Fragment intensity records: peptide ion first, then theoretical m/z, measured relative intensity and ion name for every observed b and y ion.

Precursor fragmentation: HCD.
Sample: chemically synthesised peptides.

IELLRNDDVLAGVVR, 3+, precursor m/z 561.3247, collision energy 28
m/z 175.119 i 7 assignment y1
m/z 187.132 i 1 assignment y3++
m/z 243.134 i 32 assignment b2
m/z 251.161 i 5 assignment y5++
m/z 274.187 i 4 assignment y2
m/z 307.703 i 11 assignment y6++
m/z 356.218 i 4 assignment b3
m/z 370.227 i 1 assignment b6++
m/z 373.256 i 5 assignment y3
m/z 427.740 i 1 assignment b7++
m/z 430.277 i 75 assignment y4
m/z 485.254 i 30 assignment b8++
m/z 501.314 i 100 assignment y5
m/z 534.788 i 16 assignment b9++
m/z 591.330 i 4 assignment b10++
m/z 607.336 i 6 assignment y11++
m/z 614.398 i 47 assignment y6
m/z 625.403 i 1 assignment b5
m/z 626.848 i 2 assignment b11++
m/z 663.878 i 15 assignment y12++
m/z 713.467 i 5 assignment y7
m/z 720.420 i 71 assignment y13++
m/z 784.941 i 29 assignment y14++
m/z 828.494 i 2 assignment y8
m/z 854.473 i 1 assignment b7
m/z 969.500 i 29 assignment b8
m/z 1068.568 i 38 assignment b9
m/z 1181.652 i 3 assignment b10

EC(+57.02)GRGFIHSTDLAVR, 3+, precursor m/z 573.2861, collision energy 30
m/z 175.119 i 33 assignment y1
m/z 274.187 i 3 assignment y2
m/z 345.224 i 5 assignment y3
m/z 449.741 i 29 assignment y8++
m/z 458.309 i 30 assignment y4
m/z 479.222 i 35 assignment b8++
m/z 522.738 i 16 assignment b9++
m/z 630.775 i 13 assignment b11++
m/z 674.383 i 41 assignment y6
m/z 687.317 i 6 assignment b12++
m/z 707.293 i 12 assignment b6
m/z 714.889 i 5 assignment y13++
m/z 722.836 i 11 assignment b13++
m/z 761.415 i 100 assignment y7
m/z 820.377 i 73 assignment b7
m/z 898.474 i 14 assignment y8

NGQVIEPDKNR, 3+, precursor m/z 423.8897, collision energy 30
m/z 172.072 i 15 assignment b2
m/z 175.119 i 8 assignment y1
m/z 209.132 i 3 assignment y3++
m/z 289.162 i 5 assignment y2
m/z 300.130 i 12 assignment b3
m/z 315.172 i 59 assignment y5++
m/z 379.693 i 11 assignment y6++
m/z 399.199 i 1 assignment b4
m/z 417.257 i 22 assignment y3
m/z 436.235 i 30 assignment y7++
m/z 485.769 i 28 assignment y8++
m/z 532.284 i 12 assignment y4
m/z 578.309 i 14 assignment y10++
m/z 629.337 i 100 assignment y5
m/z 758.379 i 34 assignment y6
m/z 871.463 i 20 assignment y7
m/z 970.532 i 5 assignment y8